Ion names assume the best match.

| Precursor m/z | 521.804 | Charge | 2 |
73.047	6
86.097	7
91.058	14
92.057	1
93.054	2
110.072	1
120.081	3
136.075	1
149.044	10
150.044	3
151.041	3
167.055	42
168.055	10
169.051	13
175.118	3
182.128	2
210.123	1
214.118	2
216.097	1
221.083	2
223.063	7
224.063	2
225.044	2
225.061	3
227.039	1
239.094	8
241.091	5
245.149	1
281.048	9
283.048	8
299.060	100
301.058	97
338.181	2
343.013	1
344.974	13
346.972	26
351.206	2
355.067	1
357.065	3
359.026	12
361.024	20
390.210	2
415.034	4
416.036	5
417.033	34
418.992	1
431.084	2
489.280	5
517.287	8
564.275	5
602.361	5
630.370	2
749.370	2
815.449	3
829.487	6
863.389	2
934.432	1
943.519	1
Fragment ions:
m/z 175.12: y1 +R
m/z 390.21: y3 +QS
m/z 489.28: y4 +V
m/z 602.36: y5 +L
m/z 829.49: y8 +GGL
m/z 214.12: b2 +VN
m/z 86.10: imm(L/I)
Proposed peptide: VNGGLLVQSR 90%
Modifications: none
Monoisotopic mass: 1041.5931 Da
Explained intensity: 6%
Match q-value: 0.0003
Neutral mass: 1041.593 Da
Stretches of unproven order: V1-N2, G3-L5, Q8-S9

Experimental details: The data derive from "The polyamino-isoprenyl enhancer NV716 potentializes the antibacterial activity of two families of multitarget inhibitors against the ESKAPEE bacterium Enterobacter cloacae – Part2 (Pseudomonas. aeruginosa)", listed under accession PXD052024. Biological source: Pseudomonas aeruginosa BWHPSA046. Target proteins of the cyclophostin/cyclipostin analog inhibitor probe CyC32yne were captured from a total lysate of Pseudomonas aeruginosa PAO1 by click-chemistry activity-based protein profiling. Probe-treated lysate was compared with a DMSO control lysate by label-free proteomics. Sample conditions: strain: PAO1; material: total cell lysate; extract: streptavidin enrichment of desthiobiotin-clicked proteins. Digestion: trypsin. Instrument for these spectra: Q Exactive Plus. Note that fragments of known charge are reported as if singly charged.